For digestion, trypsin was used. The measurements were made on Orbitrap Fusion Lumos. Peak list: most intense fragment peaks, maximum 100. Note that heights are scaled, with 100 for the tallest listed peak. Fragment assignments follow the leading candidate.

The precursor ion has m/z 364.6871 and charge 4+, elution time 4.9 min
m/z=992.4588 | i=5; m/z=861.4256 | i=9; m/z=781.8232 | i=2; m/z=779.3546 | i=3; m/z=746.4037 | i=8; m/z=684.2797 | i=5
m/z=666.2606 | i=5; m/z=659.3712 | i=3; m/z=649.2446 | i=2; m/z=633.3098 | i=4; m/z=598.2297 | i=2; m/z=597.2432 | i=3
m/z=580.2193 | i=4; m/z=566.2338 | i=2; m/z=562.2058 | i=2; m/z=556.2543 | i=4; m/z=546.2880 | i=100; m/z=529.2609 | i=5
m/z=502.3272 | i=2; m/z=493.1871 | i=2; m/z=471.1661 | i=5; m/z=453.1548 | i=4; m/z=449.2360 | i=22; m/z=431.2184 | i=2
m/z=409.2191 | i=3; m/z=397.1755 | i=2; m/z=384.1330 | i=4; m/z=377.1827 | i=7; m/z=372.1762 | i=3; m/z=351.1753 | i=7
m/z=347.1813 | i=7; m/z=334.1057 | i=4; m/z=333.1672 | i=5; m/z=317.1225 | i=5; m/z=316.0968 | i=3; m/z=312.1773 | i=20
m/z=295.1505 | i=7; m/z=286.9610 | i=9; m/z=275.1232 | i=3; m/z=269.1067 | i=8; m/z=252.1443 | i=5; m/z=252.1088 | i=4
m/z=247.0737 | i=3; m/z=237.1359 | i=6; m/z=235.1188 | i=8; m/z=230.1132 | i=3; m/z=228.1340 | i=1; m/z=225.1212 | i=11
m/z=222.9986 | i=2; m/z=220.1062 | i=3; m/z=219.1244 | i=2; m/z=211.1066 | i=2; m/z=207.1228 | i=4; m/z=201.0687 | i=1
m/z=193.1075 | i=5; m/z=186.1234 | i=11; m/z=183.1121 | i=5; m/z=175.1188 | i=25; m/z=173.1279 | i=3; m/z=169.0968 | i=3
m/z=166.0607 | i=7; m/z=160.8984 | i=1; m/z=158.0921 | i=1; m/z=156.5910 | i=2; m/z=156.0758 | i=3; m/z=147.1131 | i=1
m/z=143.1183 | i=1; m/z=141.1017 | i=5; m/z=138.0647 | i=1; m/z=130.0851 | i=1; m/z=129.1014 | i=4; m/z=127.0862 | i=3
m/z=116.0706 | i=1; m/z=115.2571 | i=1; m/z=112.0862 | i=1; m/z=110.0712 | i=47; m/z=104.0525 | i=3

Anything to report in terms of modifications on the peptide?
None to report.

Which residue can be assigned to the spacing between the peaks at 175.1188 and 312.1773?
Here the gap is 137.0585, a match for histidine (H) with its residue mass of 137.0589.

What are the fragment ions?
y1+ at 175.12, y2+ at 312.18, y2++ at 156.59, y3+ at 449.24, y3++ at 225.12, y4+ at 546.29, y5+ at 659.37, y6+ at 746.40, y7+ at 861.43, y7++ at 431.22, y9+++ at 377.18, b2+ at 228.13, y1-NH3+ at 158.09, y2-NH3+ at 295.15, y4-NH3+ at 529.26, b2-NH3+ at 211.11, b7-H2O+ at 779.35, internal PH-CO at 207.12, internal PH at 235.12, internal VH at 237.14, internal MD at 247.07, internal HM at 269.11, internal HH at 275.12, internal MDS-H2O at 316.10, internal MDS at 334.11, internal NVH at 351.18, internal PHH at 372.18, internal HMD at 384.13, internal HMDS at 471.17, imm. M at 104.05, imm. H at 110.07, imm. R-NH3 at 112.09

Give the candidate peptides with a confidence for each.
1) LNVHMDSIPHHR [almost certain, 99%]

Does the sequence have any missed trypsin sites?
Zero.

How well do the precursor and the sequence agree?
From the calculated m/z, 364.6873, an error of -0.6 ppm follows.

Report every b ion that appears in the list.
b2.